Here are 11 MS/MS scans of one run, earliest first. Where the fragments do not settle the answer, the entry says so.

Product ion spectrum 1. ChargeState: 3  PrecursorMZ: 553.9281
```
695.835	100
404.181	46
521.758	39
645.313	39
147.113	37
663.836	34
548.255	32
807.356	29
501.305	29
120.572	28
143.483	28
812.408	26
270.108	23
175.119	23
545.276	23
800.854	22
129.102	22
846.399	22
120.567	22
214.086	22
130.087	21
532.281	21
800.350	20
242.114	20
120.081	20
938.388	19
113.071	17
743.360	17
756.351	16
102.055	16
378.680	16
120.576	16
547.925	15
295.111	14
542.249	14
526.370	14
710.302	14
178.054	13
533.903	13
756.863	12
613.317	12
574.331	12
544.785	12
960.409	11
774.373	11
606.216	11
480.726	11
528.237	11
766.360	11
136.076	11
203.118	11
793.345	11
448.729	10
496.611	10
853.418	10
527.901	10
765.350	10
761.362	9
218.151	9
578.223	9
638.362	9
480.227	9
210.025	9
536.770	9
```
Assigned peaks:
ion	m/z
E immonium	102.055
a1+	113.071
y1-H2O+	129.102
y1-NH3+	130.087
y1+	147.113
a2+	242.114
b2+	270.108
y7++	404.181
parent-H2O+++	547.925
parent-NH3+++	548.255
y12-CH4SO++	613.317
y12++	645.313
y13-CH4SO++	663.836
y13++	695.835
y6+	710.302
y7-CH4SO+	743.360
y7+	807.356
b8+	853.418
Potential peptides:
- [+26.0157]-NETGRPATPTM[+15.9949]EADK | 40%
- another sequence or form | 60%

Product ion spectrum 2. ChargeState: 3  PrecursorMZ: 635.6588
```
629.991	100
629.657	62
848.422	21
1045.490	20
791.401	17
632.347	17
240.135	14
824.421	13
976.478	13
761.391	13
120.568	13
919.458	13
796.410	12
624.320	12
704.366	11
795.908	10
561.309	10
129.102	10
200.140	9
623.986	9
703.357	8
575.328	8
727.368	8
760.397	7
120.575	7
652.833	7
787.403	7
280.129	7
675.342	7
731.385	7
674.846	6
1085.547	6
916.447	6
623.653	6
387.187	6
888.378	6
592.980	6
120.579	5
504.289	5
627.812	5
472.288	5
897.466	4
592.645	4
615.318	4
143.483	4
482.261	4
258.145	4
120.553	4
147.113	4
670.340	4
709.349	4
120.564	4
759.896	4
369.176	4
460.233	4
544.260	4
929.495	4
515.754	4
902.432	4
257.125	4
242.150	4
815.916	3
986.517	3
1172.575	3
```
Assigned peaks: no assignments
Potential peptides: not identified

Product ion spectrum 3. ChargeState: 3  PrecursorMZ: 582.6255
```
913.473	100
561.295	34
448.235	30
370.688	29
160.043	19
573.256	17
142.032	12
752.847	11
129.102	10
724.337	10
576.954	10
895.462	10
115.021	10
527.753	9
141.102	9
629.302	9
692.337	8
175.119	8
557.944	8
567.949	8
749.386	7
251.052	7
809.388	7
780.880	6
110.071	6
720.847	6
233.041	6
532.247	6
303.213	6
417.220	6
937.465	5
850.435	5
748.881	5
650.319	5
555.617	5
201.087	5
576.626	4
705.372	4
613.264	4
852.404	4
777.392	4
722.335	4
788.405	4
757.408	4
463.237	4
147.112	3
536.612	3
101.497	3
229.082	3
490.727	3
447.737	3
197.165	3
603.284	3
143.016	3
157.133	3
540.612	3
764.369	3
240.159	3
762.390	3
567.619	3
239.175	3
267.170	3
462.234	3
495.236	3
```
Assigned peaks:
ion	m/z
H immonium	110.071
y1+	175.119
y2+	303.213
b7++	447.737
y7-CH4SO++	463.237
y7++	495.236
parent-CH4SO+++	561.295
parent-H2O+++	576.626
parent-NH3+++	576.954
y5+	705.372
y11-CH4SO++	720.847
b11++	722.335
y11++	752.847
b6+	757.408
y12-CH4SO++	777.392
y6-CH4SO+	788.405
y12++	809.388
y6+	852.404
Potential peptides:
- KLSELE[+57.0215]HM[+15.9949]C[+57.0215]LEKR | 35%
- KLSE[+57.0215]LEHM[+15.9949]C[+57.0215]LEKR | 30%
- another sequence or form | 35%

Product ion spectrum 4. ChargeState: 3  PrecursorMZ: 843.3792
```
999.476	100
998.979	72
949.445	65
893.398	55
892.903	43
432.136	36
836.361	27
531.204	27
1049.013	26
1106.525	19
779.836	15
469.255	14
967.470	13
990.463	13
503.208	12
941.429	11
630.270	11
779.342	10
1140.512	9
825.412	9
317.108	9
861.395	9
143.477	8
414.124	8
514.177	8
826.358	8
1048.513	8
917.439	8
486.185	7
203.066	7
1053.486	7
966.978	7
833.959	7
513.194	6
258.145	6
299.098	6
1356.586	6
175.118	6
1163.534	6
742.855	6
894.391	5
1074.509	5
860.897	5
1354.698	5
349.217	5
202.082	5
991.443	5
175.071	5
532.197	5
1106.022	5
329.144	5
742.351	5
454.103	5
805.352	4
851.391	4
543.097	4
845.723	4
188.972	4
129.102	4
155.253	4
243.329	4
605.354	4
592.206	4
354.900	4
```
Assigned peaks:
ion	m/z
y1-H2O+	129.102
a2+	175.071
int. SN	202.082
b2+	203.066
b3-H2O+	299.098
b3+	317.108
int. NDV	329.144
b4-H2O+	414.124
b4+	432.136
a5+	503.208
b5-H2O+	513.194
b5-NH3+	514.177
b5+	531.204
b6+	630.270
y14++	779.342
y15++	836.361
y7+	851.391
y16-CH4SO++	860.897
y16-CH4SO++ isotope	861.395
y16++	892.903
y16++ isotope	893.398
y17-CH4SO++	917.439
y17++	949.445
y18-CH4SO++	966.978
y18-NH3++	990.463
y18++	998.979
y18++ isotope	999.476
y19++	1048.513
y19++ isotope	1049.013
y9+	1053.486
y20++	1106.022
y20++ isotope	1106.525
y10+	1140.512
y12+	1356.586
Potential peptides:
- DSNDVVILNSNSESTTGEENKM[+15.9949]K with an M+1 precursor | 70%
- another sequence or form | 30%

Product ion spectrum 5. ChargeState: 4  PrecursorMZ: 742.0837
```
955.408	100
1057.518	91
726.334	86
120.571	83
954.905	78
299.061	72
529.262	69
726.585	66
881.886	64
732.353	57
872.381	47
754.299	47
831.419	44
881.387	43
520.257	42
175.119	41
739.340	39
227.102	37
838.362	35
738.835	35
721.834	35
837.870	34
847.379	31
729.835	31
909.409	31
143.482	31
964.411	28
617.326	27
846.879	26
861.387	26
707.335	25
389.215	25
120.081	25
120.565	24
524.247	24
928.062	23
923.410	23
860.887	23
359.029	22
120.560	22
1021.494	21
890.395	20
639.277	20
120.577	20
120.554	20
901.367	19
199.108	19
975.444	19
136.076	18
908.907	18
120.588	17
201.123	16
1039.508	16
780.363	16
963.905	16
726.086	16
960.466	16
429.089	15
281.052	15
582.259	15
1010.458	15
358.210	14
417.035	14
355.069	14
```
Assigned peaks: no assignments
Potential peptides: unknown

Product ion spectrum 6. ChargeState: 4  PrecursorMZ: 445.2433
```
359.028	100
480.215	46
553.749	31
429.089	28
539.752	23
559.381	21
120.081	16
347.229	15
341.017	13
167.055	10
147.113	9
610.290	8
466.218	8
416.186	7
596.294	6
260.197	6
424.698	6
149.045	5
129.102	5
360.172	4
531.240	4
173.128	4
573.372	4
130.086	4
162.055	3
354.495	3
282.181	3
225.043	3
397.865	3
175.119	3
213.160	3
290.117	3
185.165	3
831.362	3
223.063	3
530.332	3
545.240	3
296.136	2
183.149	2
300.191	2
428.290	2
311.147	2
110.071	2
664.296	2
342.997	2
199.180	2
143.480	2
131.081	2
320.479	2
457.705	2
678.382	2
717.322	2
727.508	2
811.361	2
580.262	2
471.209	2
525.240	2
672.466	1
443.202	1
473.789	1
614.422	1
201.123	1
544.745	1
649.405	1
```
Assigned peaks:
ion	m/z
H immonium	110.071
F immonium	120.081
y1-H2O+	129.102
y1-NH3+	130.086
a1+	131.081
y1+	147.113
int. SL-CO	173.128
int. IV-CO	185.165
int. SL	201.123
int. IV	213.160
y2+	260.197
int. IVS-H2O	282.181
b2+	296.136
int. IVS	300.191
b7+++	320.479
y3+	347.229
b6++	416.186
y4-H2O+	428.290
b3+	443.202
b7-H2O++	471.209
b7++	480.215
b8-H2O++	544.745
b8-NH3++	545.240
b8++	553.749
y5+	559.381
b4+	580.262
b9++	610.290
y6+	672.466
b5+	717.322
b6+	831.362
Potential peptides:
- [+57.0215]-THFHHNQFIIVSLK | 50%
- TH[+57.0215]FHHNQFIIVSLK | 20%
- another sequence or form | 30%

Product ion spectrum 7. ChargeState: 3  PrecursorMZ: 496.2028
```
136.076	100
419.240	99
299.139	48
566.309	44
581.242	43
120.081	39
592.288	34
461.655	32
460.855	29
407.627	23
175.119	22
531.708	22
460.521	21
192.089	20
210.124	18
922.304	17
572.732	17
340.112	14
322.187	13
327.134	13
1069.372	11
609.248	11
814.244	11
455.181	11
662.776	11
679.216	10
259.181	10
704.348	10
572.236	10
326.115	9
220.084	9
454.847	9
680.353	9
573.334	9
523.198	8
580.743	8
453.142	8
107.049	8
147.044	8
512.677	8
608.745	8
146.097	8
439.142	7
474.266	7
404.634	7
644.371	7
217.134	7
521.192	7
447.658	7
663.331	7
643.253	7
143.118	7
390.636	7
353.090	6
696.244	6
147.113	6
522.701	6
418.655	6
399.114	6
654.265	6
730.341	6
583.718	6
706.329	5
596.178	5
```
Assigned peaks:
ion	m/z
F immonium	120.081
Y immonium	136.076
y1+	175.119
y3++	210.124
a2+	299.139
y2+	322.187
b2+	327.134
y3+	419.240
y4+	566.309
y9++	580.743
y5-NH3+	663.331
y5+	680.353
Potential peptides:
- YYVAQENFPFR plus an iron(III) ion in place of three protons (+52.911 Da), site not determined | 90%

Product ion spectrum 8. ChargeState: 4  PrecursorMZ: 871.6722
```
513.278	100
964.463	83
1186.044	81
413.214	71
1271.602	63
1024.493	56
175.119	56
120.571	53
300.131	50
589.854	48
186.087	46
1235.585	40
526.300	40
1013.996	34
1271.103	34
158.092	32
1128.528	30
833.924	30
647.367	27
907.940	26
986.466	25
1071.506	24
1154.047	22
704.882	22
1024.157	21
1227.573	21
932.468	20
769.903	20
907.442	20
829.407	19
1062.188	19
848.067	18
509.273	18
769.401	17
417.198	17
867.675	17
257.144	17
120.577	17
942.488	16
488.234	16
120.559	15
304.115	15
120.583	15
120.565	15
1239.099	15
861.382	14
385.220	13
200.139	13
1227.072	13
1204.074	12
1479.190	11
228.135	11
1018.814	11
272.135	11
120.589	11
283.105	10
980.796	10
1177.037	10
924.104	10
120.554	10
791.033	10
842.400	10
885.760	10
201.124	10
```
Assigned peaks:
ion	m/z
a2+	158.092
y1+	175.119
b2+	186.087
a3+	272.135
b3-NH3+	283.105
b3+	300.131
int. STD	304.115
a4+	385.220
b4+	413.214
int. ISTD	417.198
b5-NH3+	509.273
b5+	526.300
y14++	769.903
b8+	829.407
y23+++	848.067
y24+++	885.760
y16++	907.940
y25+++	924.104
b9+	942.488
y28+++	1024.493
y29+++	1062.188
y22-H2O++	1227.072
y22-NH3++	1227.573
y23++	1271.602
Potential peptides:
- NANLISTDIAVDNDVNM[+15.9949]EEDDKPGPSR[+14.0157]PATVR | 10%
- NANLISTDIAVDNDVNM[+15.9949]EE[+14.0157]DDKPGPSRPATVR | 10%
- NANLISTDIAVDNDVNM[+15.9949]EED[+14.0157]DKPGPSRPATVR | 5%
- NANLISTDIAVDNDVNM[+15.9949]EEDD[+14.0157]KPGPSRPATVR | 5%
- another sequence or form | 70%

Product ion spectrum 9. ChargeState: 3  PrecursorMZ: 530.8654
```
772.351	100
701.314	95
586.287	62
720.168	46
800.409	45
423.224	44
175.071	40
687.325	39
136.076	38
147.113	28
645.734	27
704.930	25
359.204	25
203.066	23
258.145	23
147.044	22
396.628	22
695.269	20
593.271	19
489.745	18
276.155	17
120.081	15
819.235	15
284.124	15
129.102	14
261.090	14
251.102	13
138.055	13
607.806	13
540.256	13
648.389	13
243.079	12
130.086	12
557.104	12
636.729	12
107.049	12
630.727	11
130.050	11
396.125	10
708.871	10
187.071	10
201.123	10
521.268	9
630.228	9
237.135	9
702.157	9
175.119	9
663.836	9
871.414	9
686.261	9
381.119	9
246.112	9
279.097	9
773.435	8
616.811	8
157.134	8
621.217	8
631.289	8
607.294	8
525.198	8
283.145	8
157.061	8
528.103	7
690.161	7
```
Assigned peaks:
ion	m/z
F immonium	120.081
y1-H2O+	129.102
y1-NH3+	130.086
Y immonium	136.076
y1+	147.113
a2+	175.071
int. AD	187.071
b2+	203.066
int. DY-CO	251.102
y2-H2O+	258.145
y2+	276.155
int. DY	279.097
b3-H2O+	284.124
y3+	423.224
b5+	557.104
y4+	586.287
y5+	701.314
b6-H2O+	702.157
b6+	720.168
y6+	772.351
b7+	819.235
y7+	871.414
Potential peptides:
- DSVSDYVADYFEK with an iron(III) ion in place of three protons (+52.911 Da); the site is not settled | 90%

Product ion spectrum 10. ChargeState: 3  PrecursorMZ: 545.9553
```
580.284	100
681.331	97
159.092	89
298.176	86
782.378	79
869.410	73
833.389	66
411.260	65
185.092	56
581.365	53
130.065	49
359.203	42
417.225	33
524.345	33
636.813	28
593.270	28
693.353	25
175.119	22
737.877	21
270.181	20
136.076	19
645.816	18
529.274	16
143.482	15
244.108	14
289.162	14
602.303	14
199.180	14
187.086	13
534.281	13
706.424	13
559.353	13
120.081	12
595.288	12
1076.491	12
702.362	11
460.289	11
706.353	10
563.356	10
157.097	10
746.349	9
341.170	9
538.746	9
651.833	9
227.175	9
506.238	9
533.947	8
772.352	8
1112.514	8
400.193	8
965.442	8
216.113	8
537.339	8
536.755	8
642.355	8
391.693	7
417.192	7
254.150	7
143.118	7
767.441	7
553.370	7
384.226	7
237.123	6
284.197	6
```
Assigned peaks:
ion	m/z
Y immonium	136.076
a2+	157.097
W immonium	159.092
y1+	175.119
b2+	185.092
int. IL-CO	199.180
int. GW-CO	216.113
int. IL	227.175
int. GW	244.108
a3+	270.181
int. GIL	284.197
y2+	289.162
b3+	298.176
y5++	341.170
y6++	391.693
y3-NH3+	400.193
b4+	411.260
y3+	417.225
b5+	524.345
a6+	553.370
b6-H2O+	563.356
y4+	580.284
b6+	581.365
y5+	681.331
b7+	767.441
y6+	782.378
y7+	869.410
y9+	1112.514
Potential peptides:
- [+26.0157]-TGILLGWSTTYQNR | 85%
- another sequence or form | 15%

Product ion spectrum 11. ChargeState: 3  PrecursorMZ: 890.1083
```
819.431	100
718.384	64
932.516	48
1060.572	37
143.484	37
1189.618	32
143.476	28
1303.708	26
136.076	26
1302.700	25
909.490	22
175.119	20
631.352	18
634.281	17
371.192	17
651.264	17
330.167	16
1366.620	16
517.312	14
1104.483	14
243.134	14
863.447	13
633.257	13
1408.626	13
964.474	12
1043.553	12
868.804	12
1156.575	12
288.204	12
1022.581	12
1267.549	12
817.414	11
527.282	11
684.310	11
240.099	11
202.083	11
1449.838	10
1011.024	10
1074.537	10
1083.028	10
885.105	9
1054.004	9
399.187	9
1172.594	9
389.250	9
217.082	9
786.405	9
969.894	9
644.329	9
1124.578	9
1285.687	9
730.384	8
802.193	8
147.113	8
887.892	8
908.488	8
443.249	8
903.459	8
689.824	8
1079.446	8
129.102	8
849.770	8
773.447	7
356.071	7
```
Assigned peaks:
ion	m/z
Y immonium	136.076
y1+	175.119
int. SN	202.083
b2+	217.082
int. LE	243.134
y2+	288.204
int. LEQ	371.192
y3+	389.250
b4-H2O+	399.187
y4+	517.312
y5+	631.352
b6-H2O+	633.257
b6+	651.264
y6+	718.384
y7+	819.431
y8+	932.516
y9-NH3+	1043.553
y9+	1060.572
y18-NH3++	1074.537
b10+	1104.483
y10-NH3+	1172.594
y10+	1189.618
b11+	1267.549
y11-NH3+	1285.687
y11+	1302.700
y11+ isotope	1303.708
b12+	1366.620
Potential peptides:
- TDSLSM[+15.9949]PS[+27.9949]IQYVLEQLTSNQTLR | 85%
- another sequence or form | 15%

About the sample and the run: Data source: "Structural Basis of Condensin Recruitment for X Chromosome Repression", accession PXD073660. Species of origin: Caenorhabditis elegans. Recorded for this sample: treatment: BS3 cross-linking; dose: 0.5 mM BS3; extract: in-gel trypsin digest of cross-linked bands. The digestion used trypsin. MS/MS acquired on Orbitrap Ascend.